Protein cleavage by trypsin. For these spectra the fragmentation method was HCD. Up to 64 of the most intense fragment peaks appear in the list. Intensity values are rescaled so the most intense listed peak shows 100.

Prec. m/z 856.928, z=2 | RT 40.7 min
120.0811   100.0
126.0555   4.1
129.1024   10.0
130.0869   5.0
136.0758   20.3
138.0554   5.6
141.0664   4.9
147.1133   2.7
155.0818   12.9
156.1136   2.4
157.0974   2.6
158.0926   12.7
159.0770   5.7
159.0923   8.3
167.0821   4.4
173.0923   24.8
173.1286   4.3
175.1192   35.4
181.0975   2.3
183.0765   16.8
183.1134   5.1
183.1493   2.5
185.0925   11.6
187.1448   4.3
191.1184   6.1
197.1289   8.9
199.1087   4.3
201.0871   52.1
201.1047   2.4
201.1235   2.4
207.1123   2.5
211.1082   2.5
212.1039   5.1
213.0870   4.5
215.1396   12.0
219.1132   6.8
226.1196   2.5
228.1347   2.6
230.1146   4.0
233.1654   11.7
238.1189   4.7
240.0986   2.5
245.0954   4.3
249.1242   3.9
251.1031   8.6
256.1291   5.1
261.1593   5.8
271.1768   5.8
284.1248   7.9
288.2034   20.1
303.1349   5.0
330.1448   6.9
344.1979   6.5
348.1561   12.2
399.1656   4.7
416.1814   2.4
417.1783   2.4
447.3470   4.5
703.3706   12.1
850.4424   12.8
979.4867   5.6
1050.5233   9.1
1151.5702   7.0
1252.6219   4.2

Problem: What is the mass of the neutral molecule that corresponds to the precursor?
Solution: In daltons, 1711.841, from (m/z − 1.00728) × 2.

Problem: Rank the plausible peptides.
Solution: EAFLTTAEFGTQELR
How sure: firm

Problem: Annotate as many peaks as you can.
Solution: imm F at 120.0811 | b2 at 201.0871 | y1 at 175.1192 | a2 at 173.0923 | y2 at 288.2034 | b2-H2O at 183.0765 | y7 at 850.4424 | y1-NH3 at 158.0926 | b3 at 348.1561 | y6 at 703.3706 | internal LT at 215.1396 | internal FL-CO at 233.1654 | y9 at 1050.5233 | internal LT-H2O at 197.1289 | y10 at 1151.5702 | b3-H2O at 330.1448 | internal AF at 219.1132 | internal AF-CO at 191.1184 | y2-NH3 at 271.1768 | internal FL at 261.1593 | internal GT at 159.0770 | y8 at 979.4867 | internal TQ-H2O at 212.1039 | internal GT-H2O at 141.0664 | internal LT-CO at 187.1448 | y11 at 1252.6219 | internal TQ at 230.1146 | internal GTQE at 416.1814

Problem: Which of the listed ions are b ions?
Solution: b2 and b3.

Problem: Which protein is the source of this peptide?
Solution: Polycystin-1 (PKD1, P98161), residues 586 to 600.

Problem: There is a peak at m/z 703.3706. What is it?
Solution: At m/z 703.3706 the ion is y6, which denotes the last 6 residues (GTQELR), charge 1+.

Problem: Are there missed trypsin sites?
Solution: Zero missed sites.